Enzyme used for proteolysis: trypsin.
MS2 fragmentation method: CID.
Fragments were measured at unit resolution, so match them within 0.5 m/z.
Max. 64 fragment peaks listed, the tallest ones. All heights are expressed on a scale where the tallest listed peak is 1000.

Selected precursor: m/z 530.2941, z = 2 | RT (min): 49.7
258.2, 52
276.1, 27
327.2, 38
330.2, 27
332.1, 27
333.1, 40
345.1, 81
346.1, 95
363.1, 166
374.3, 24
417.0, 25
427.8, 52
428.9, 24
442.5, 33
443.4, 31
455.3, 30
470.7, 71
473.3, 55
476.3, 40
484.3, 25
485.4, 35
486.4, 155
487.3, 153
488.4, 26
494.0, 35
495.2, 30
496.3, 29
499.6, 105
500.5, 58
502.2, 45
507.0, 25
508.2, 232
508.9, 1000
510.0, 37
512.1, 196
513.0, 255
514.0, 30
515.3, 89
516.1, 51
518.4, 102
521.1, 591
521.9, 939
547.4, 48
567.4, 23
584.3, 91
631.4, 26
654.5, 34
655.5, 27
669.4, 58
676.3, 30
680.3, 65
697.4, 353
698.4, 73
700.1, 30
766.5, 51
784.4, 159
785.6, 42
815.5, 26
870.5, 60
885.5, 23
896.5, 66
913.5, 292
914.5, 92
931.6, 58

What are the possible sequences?
* [Carbamyl]-ALREAISEK (90%)

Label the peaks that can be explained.
y2-H2O = 258.2, y2 = 276.1, y3-H2O = 345.1, y3-NH3 = 346.1, y3 = 363.1, y4 = 476.3, p-H2O^2 = 521.1, y5 = 547.4, b5-NH3 = 567.4, b5 = 584.3, a6 = 669.4, y6 = 676.3, b6-NH3 = 680.3, b6 = 697.4, b6 isotope = 698.4, b7-H2O = 766.5, b7 = 784.4, a8 = 885.5, b8-NH3 = 896.5, b8 = 913.5, b8 isotope = 914.5

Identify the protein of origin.
2,3-dihydroxybenzoate-AMP ligase (dhbE, P40871), residues 524 to 532.

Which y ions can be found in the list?
y2, y3, y4, y5 and y6.

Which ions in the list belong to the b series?
b5, b6, b7 and b8.

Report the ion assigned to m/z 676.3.
m/z 676.3 is due to y6, that is, the last 6 residues (EAISEK), charge 1+.